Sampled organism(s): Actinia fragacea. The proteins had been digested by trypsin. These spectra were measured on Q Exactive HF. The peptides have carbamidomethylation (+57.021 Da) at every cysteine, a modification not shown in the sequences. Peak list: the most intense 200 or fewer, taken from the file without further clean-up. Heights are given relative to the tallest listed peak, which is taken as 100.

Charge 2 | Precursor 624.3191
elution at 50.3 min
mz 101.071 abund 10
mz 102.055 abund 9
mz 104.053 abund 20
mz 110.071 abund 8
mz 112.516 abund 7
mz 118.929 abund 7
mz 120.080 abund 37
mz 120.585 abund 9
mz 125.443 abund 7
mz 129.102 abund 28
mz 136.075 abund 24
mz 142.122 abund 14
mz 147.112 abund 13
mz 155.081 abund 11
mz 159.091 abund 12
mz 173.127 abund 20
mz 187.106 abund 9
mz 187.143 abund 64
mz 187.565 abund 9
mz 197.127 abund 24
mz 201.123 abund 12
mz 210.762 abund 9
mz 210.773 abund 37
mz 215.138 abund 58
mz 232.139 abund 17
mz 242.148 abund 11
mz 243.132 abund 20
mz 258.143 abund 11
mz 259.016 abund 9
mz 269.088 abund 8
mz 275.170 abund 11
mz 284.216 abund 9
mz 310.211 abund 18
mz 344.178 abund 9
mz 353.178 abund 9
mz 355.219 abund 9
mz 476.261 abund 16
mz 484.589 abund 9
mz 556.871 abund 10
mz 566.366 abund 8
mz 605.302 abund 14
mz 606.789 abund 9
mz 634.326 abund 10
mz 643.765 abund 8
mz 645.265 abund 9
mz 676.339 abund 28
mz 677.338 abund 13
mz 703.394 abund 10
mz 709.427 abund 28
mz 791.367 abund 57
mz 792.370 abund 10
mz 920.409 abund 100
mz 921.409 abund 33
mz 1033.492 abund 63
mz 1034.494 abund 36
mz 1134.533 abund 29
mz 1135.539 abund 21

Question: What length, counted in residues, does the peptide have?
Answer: Residue count: 11.

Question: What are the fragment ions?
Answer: y_2 = 232.139, y_4 = 476.261, y_5 = 605.302, y_6 = 676.339, y_7 = 791.367, y_8 = 920.409, y_9 = 1033.492, y_10 = 1134.533, b_2 = 215.138, b_2-H2O = 197.127, b_3-H2O = 310.211, a_2 = 187.143, internal-IE = 243.132, internal-TIE = 344.178, imm. E = 102.055, imm. M = 104.053, y_6+i = 677.338, y_7+i = 792.370, y_8+i = 921.409, y_9+i = 1034.494, y_10+i = 1135.539

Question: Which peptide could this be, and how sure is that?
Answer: ITIEDAEMLGR (confidence 99%)

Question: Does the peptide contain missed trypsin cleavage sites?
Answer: None present.

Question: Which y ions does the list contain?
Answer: y2, y4, y5, y6, y7, y8, y9 and y10.

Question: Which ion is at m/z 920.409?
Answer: What appears at m/z 920.409 is y_8, namely the last 8 residues (EDAEMLGR), charge 1+.